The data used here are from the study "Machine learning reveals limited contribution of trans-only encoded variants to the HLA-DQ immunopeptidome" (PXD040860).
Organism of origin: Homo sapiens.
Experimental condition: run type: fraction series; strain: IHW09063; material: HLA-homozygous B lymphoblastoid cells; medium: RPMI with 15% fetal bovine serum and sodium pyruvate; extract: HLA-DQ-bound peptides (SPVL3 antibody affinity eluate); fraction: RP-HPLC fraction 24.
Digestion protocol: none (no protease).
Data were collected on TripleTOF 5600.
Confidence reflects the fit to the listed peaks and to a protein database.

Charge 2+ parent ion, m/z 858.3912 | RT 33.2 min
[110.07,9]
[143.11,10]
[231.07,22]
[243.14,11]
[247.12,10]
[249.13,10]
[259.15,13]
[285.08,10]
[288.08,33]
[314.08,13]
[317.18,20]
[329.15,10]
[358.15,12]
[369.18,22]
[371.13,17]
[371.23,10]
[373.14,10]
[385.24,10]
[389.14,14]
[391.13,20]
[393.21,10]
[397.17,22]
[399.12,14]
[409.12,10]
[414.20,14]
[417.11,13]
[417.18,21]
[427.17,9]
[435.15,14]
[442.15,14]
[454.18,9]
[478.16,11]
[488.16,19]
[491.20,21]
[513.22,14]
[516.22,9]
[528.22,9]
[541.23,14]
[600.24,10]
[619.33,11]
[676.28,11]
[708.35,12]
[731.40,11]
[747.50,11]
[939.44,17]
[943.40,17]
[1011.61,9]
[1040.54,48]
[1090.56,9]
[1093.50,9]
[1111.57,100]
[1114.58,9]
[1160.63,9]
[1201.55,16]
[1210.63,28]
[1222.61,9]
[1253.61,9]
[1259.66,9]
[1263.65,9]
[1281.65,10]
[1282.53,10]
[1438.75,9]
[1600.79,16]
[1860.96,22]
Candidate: DDGM(ox)AVATGSWDSFLK
Estimated confidence: very high, 99%
Modifications: oxidation on M4 | Calculated mass: 1714.7509 Da | Mass error: +9.9 ppm | Explained intensity: 36% | Bond coverage: 8 of 15 | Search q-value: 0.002 | Order not shown by the fragments: G9-K16
Assignments: 231.07 [b2], 288.08 [b3], 371.13 [b4-CH4SO], 417.11 [b4-H2O], 488.16 [b5-H2O], 676.28 [b7], 939.44 [y8], 1040.54 [y9], 1093.50 [y10-H2O], 1111.57 [y10], 1210.63 [y11], 1263.65 [y12-H2O], 1281.65 [y12], 1600.79 [y15]